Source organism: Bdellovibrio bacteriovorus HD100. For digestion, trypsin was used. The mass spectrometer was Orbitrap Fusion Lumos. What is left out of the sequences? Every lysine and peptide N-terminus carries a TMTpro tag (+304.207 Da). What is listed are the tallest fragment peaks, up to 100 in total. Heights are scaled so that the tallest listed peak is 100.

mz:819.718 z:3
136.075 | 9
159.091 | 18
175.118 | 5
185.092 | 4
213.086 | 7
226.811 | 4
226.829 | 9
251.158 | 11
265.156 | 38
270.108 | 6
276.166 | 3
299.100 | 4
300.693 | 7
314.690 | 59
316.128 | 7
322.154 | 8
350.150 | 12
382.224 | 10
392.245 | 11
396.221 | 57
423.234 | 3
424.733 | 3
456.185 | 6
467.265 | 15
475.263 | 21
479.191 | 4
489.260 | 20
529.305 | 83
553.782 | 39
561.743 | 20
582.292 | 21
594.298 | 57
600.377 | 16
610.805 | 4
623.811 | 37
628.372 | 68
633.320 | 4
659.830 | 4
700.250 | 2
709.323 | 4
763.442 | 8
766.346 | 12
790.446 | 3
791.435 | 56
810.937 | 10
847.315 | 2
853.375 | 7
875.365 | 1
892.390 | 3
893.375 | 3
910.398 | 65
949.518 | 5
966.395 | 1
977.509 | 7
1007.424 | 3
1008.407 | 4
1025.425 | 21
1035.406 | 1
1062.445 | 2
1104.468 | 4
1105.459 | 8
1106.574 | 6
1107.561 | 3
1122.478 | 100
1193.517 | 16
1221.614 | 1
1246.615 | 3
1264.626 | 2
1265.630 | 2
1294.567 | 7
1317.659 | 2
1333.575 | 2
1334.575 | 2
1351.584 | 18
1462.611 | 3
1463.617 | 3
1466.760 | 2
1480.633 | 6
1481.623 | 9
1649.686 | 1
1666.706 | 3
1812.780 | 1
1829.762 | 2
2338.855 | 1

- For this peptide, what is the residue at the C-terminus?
  R, that is, arginine.

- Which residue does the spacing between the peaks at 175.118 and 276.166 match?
  A residue mass of 101.048, that of threonine (T), matches the observed gap of 101.048.

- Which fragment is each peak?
  * 175.12 = y1 +R
* 276.17 = y2 +T
* 423.23 = y3 +F
* 594.30 = y5 +GN
* 709.32 = y6 +D
* 766.35 = y7 +G
* 853.38 = y8 +S
* 910.40 = y9 +G
* 1025.43 = y10 +D
* 1122.48 = y11 +P
* 561.74 = y11++
* 1193.52 = y12 +A
* 1294.57 = y13 +T
* 1351.58 = y14 +G
* 1480.63 = y15 +E
* 1666.71 = y16 +W
* 1829.76 = y17 +Y
* 392.25 = b1 +S
* 529.31 = b2 +H
* 265.16 = b2++
* 628.37 = b3 +V
* 314.69 = b3++
* 791.44 = b4 +Y
* 396.22 = b4++
* 977.51 = b5 +W
* 489.26 = b5++
* 553.78 = b6++ +E
* 582.29 = b7++ +G
* 1264.63 = b8 +T
* 892.39 = y9-H2O
* 893.38 = y9-NH3
* 1007.42 = y10-H2O
* 1008.41 = y10-NH3
* 1104.47 = y11-H2O
* 1105.46 = y11-NH3
* 1333.58 = y14-H2O
* 1462.61 = y15-H2O
* 1649.69 = y16-NH3
* 1246.62 = b8-H2O
* 623.81 = b8-H2O++
* 1317.66 = b9-H2O
* 600.38 = a3
* 763.44 = a4
* 949.52 = a5
* 185.09 = internal-PD-CO
* 213.09 = internal-PD
* 270.11 = internal-PDG
* 316.13 = internal-WE
* 322.15 = internal-YW-CO
* 350.15 = internal-YW
* 479.19 = internal-YWE
* 136.08 = imm. Y
* 159.09 = imm. W
* 1265.63 = b8 isotope
* 1334.58 = y14-H2O isotope
* 1463.62 = y15-H2O isotope

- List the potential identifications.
  SHVYWEGTAPDGSGDGNFTR
Estimated probability: 99%
Alternatives: -

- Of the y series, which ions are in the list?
  y1, y2, y3, y5, y6, y7, y8, y9, y10, y11, y12, y13, y14, y15, y16 and y17.

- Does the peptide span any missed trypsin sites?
  No site was missed.

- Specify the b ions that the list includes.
  b1, b2, b3, b4, b5, b6, b7 and b8.

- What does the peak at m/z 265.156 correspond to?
  The peak at m/z 265.156 is the ion b2++, which here means the first 2 residues (SH), charge 2+.